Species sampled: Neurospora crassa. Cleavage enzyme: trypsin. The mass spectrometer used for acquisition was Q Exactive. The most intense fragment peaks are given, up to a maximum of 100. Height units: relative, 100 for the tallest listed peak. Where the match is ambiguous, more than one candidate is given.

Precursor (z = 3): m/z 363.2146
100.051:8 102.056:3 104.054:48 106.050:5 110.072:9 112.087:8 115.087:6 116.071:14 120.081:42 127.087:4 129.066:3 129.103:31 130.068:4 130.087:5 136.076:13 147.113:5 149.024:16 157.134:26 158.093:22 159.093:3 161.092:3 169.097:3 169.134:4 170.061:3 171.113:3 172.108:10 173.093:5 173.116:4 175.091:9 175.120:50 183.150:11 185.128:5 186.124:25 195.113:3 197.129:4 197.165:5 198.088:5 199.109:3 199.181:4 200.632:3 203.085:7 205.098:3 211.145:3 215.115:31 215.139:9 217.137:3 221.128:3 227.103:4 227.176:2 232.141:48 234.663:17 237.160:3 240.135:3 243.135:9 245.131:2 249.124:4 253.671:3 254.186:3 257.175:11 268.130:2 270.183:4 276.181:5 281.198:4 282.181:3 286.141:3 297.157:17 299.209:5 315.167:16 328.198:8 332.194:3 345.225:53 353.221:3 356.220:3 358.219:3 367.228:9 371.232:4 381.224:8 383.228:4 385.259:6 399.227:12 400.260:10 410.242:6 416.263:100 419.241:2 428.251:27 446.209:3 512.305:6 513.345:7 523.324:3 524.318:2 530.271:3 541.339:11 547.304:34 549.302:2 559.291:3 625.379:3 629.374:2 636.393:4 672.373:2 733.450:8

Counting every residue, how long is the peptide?
The peptide is 10 residues long.

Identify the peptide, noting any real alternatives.
  GKEILMAIGR, 0.99

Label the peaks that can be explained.
immonium E 102.056
immonium M 104.054
immonium R-NH3 112.087
internal AI-CO 157.134
y1-NH3 158.093
b2-NH3 169.097
internal IG 171.113
y3^2 173.116
internal MA-CO 175.091
y1 175.120
internal AI 185.128
b2 186.124
internal IL-CO 199.181
internal MA 203.085
y2-NH3 215.115
internal EI-CO 215.139
internal LM-CO 217.137
internal IL 227.176
y2 232.141
internal EI 243.135
internal LM 245.131
b3-H2O 297.157
b3 315.167
y3-NH3 328.198
y3 345.225
internal KEI-H2O 353.221
internal EIL 356.220
internal ILM 358.219
internal KEI 371.232
b4-H2O 410.242
y4 416.263
b4 428.251
b5-H2O 523.324
y5-NH3 530.271
b5 541.339
y5 547.304
b6 672.373

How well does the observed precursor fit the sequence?
The m/z should be 363.2146 in theory, so the error is 0.0 ppm.